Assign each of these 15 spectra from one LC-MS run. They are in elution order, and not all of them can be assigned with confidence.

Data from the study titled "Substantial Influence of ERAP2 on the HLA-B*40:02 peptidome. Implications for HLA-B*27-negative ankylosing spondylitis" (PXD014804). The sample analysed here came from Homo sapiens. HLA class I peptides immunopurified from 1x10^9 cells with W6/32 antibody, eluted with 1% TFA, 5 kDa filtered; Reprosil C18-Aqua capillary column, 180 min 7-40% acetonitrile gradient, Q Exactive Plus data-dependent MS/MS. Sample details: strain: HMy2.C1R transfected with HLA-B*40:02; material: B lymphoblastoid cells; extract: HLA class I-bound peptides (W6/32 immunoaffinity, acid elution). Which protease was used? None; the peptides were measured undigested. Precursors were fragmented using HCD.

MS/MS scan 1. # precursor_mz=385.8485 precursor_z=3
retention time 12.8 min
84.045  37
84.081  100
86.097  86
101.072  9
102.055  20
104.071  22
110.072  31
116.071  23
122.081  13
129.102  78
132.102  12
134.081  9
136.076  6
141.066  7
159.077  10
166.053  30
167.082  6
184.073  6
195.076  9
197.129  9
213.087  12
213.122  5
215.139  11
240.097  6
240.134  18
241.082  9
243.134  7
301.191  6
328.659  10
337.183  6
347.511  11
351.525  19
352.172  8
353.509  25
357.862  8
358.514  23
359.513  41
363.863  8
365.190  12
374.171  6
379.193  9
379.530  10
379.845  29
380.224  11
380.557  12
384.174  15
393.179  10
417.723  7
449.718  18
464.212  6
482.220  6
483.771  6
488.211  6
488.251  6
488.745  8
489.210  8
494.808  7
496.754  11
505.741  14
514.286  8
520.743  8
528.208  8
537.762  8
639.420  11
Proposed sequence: unknown
Neutral mass: 1154.524 Da

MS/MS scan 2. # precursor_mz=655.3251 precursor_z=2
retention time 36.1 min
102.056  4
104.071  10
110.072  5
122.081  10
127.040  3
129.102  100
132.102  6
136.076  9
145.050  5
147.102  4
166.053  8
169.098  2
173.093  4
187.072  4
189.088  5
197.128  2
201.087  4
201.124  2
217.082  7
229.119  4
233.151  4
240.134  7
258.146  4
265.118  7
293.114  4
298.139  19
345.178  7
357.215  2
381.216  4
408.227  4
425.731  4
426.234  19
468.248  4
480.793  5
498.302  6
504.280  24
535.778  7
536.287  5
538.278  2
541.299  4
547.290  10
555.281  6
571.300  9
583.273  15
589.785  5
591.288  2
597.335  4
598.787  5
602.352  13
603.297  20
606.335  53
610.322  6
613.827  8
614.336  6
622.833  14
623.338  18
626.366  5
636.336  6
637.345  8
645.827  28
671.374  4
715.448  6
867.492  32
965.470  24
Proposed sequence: none found
Neutral mass: 1308.636 Da

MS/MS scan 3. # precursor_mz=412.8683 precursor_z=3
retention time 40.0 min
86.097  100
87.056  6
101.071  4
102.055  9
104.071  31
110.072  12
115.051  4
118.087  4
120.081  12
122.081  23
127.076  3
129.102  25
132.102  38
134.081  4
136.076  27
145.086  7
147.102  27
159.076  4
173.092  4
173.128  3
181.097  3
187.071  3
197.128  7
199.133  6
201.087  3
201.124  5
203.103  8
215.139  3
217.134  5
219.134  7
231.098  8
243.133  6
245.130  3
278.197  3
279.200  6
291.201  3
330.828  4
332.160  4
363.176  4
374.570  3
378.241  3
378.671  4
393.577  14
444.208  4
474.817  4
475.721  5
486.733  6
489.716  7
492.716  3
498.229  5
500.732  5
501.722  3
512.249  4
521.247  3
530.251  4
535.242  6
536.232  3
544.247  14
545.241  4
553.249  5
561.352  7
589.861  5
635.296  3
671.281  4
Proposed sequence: no confident match
Neutral mass: 1235.583 Da

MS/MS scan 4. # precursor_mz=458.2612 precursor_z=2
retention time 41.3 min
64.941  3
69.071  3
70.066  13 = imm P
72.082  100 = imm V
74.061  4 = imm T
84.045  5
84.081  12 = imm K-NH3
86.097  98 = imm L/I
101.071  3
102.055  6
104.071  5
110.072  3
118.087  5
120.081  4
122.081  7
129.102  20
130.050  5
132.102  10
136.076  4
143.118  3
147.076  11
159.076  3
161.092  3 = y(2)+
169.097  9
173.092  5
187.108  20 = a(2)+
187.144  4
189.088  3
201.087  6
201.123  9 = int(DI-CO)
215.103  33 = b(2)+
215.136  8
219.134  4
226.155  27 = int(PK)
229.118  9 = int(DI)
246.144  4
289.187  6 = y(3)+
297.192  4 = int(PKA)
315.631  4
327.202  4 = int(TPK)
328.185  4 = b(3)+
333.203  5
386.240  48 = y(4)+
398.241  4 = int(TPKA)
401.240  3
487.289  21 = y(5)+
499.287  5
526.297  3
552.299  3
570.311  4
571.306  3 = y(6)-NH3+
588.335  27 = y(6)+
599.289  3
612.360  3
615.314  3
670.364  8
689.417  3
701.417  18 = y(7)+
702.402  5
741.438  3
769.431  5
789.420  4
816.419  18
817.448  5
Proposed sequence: VDITTPKAA 98%
Precursor mass error: +0.6 ppm | Taxon: Homo sapiens | Neutral mass: 914.508 Da

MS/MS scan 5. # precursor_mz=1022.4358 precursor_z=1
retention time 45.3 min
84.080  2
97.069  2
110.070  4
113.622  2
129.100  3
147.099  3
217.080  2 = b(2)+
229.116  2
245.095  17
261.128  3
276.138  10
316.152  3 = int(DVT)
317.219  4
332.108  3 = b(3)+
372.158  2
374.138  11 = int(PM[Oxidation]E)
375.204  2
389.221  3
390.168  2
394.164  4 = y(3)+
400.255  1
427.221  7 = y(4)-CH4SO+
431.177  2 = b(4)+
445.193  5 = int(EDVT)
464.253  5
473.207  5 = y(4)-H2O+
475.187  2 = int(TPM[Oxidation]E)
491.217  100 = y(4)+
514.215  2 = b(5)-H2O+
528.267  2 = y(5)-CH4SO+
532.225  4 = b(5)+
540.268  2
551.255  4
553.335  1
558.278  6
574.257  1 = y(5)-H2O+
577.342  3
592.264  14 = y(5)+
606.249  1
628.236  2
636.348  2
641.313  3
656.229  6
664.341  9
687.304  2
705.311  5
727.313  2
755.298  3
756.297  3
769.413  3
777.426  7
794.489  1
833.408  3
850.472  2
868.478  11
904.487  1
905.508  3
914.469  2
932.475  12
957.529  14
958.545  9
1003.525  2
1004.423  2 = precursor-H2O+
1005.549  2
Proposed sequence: SEDVTPM[Oxidation]EV 95%
Precursor mass error: +1.1 ppm | Taxon: Homo sapiens | Neutral mass: 1021.429 Da
Likely co-fragmented peptide: VEHANIIKV [z=1] - b(2)+ 229.12, b(5)+ 551.26, b(6)+ 664.34, b(7)+ 777.43, y(7)+ 794.49

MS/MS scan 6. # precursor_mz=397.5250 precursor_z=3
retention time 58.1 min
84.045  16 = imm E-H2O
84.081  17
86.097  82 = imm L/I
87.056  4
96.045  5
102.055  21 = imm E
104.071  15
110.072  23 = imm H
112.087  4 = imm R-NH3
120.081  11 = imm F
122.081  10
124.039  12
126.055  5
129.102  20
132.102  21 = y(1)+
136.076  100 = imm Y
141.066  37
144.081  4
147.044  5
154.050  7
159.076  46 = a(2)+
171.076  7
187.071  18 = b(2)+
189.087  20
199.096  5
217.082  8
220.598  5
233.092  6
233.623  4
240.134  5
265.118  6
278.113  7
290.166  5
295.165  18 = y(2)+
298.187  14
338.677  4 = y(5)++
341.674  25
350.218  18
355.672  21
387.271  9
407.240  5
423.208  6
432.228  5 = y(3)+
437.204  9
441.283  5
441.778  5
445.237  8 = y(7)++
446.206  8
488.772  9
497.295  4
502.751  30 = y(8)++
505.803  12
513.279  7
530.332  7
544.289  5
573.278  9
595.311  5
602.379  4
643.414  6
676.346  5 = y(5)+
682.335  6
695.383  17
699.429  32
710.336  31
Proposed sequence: GEDGRPFHYL 95%
Precursor mass error: +1.3 ppm | Taxon: Homo sapiens | Neutral mass: 1189.553 Da

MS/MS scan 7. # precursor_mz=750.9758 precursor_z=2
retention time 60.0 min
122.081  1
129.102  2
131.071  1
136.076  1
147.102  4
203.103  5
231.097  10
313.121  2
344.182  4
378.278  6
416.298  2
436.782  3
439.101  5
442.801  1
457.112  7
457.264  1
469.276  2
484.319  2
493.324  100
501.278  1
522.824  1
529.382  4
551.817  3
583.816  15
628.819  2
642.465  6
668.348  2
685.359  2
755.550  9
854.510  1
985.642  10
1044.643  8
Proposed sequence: none found
Neutral mass: 1499.937 Da

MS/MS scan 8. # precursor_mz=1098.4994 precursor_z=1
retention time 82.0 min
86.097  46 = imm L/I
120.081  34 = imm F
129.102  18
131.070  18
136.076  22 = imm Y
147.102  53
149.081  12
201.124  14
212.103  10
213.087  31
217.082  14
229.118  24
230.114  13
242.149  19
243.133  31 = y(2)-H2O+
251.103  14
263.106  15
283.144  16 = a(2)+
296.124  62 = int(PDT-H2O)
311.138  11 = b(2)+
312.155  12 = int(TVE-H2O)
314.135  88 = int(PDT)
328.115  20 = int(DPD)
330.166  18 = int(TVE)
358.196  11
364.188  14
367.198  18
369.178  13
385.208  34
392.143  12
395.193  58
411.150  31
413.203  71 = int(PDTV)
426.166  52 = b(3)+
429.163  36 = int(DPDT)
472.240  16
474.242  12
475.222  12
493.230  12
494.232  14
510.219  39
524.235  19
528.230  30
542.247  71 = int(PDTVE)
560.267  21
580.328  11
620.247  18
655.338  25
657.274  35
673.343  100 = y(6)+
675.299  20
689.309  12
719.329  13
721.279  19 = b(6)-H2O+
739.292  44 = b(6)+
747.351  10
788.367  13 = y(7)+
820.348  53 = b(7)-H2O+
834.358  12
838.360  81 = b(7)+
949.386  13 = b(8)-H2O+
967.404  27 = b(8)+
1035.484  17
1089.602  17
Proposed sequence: FYDPDTVEL 90%
Precursor mass error: +0.4 ppm | Neutral mass: 1097.492 Da

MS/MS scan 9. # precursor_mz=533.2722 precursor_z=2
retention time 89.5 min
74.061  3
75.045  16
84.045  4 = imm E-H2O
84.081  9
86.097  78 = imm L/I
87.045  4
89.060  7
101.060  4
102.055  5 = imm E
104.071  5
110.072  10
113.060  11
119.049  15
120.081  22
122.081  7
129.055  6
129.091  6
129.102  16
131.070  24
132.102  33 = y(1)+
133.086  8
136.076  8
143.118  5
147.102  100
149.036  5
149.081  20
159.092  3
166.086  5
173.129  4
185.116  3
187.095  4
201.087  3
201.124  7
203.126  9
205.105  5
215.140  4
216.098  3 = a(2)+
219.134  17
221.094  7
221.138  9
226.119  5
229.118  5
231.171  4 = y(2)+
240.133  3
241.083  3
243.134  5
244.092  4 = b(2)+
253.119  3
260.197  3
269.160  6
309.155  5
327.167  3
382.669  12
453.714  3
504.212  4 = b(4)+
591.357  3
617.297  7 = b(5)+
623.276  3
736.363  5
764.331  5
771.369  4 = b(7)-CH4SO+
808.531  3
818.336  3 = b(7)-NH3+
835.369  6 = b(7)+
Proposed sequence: NELM[Oxidation]LMSVL 60%; or MEKDIMSVL 5%
Neutral mass: 1064.530 Da

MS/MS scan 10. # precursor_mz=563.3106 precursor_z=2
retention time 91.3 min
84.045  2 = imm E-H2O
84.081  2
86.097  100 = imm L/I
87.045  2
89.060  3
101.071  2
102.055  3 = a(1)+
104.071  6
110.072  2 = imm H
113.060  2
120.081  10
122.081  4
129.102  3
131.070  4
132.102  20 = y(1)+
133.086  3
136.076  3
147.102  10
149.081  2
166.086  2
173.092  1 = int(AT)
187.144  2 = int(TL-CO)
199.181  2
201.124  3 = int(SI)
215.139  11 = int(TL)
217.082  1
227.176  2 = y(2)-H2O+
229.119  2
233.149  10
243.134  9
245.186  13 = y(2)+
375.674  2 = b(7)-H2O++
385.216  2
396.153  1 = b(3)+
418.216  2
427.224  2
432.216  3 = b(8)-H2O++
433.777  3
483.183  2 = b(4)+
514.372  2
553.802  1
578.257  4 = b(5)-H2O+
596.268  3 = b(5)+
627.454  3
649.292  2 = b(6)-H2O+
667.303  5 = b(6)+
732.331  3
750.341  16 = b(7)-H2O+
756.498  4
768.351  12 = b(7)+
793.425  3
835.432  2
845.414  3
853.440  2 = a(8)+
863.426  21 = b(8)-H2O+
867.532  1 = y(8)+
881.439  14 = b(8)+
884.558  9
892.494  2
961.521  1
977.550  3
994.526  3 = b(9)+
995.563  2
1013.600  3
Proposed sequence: EEHSIATLLL 99%
Precursor mass error: -1.0 ppm | Taxon: Homo sapiens | Neutral mass: 1124.607 Da
Likely co-fragmented peptide: IEQEIRILL [z=2] - b(2)+ 243.13, y(4)+ 514.37, y(5)+ 627.45, y(6)+ 756.50, y(7)+ 884.56, y(8)+ 1013.60

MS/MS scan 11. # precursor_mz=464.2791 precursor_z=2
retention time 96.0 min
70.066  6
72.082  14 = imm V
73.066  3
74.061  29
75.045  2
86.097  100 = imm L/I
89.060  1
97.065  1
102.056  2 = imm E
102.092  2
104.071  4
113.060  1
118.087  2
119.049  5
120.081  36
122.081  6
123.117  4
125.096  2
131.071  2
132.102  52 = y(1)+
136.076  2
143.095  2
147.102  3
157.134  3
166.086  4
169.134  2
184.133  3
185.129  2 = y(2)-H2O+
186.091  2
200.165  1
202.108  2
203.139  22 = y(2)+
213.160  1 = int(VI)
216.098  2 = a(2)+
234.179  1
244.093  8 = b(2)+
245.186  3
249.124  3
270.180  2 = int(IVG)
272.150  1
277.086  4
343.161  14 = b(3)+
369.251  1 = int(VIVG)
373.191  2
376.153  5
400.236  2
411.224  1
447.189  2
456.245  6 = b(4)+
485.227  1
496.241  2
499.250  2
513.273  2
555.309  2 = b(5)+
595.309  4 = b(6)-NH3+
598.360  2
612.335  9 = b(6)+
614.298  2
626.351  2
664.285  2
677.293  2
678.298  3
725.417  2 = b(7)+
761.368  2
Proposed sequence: NEVIVGIAL 98%
Precursor mass error: -0.0 ppm | Taxon: Homo sapiens | Neutral mass: 926.544 Da

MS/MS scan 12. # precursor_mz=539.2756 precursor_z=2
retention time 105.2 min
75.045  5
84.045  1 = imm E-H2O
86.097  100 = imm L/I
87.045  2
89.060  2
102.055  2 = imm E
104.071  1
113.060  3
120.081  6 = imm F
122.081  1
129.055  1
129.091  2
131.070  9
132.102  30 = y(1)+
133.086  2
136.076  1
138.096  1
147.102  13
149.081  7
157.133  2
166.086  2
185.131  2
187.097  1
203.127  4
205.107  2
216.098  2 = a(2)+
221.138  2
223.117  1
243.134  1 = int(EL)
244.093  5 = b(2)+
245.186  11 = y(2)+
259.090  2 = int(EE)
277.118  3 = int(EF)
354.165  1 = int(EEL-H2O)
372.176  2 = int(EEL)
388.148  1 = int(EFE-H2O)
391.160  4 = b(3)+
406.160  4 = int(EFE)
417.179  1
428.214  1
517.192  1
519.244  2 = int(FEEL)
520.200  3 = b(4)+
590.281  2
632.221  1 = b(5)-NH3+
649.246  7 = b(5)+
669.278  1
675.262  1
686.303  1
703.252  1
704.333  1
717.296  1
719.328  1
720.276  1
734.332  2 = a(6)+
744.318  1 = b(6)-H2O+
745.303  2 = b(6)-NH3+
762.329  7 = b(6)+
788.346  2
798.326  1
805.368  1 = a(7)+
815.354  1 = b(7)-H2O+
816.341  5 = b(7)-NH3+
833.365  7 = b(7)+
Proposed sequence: NEFEELAIL 98%
Precursor mass error: -2.2 ppm | Taxon: Homo sapiens | Neutral mass: 1076.537 Da

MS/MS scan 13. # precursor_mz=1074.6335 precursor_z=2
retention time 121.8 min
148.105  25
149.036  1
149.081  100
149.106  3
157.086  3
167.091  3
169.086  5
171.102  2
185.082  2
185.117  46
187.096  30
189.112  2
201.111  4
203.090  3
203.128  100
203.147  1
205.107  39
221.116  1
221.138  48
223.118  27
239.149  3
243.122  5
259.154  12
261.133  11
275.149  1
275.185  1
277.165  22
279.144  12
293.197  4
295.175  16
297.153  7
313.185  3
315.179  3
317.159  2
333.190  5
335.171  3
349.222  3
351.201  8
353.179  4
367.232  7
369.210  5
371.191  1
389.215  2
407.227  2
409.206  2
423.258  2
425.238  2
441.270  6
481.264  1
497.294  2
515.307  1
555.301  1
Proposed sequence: no confident match
Neutral mass: 2147.252 Da

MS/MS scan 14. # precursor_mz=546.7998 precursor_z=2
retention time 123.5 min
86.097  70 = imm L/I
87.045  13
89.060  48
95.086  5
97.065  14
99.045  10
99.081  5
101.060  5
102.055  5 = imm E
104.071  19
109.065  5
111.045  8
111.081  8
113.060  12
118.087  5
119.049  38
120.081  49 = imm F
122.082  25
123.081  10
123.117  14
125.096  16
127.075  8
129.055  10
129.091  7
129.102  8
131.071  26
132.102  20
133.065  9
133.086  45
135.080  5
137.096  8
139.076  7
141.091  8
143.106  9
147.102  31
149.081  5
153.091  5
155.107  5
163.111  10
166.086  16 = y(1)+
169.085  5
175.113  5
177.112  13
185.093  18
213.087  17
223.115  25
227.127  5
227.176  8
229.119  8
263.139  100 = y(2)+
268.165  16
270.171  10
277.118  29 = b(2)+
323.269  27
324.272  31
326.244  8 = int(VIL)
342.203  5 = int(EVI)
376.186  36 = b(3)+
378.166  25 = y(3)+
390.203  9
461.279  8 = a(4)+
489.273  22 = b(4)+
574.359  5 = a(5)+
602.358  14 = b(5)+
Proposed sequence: FEVILIDPF 90%
Precursor mass error: -4.8 ppm | Taxon: Homo sapiens | Neutral mass: 1091.585 Da

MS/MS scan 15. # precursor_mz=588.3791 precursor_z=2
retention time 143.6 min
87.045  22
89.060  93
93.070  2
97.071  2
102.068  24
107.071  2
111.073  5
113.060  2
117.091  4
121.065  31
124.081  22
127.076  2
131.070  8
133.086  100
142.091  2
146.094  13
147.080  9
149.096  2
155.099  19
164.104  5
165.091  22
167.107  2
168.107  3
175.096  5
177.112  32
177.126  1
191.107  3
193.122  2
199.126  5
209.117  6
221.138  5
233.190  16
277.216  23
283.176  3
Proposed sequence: not identified
Neutral mass: 1174.744 Da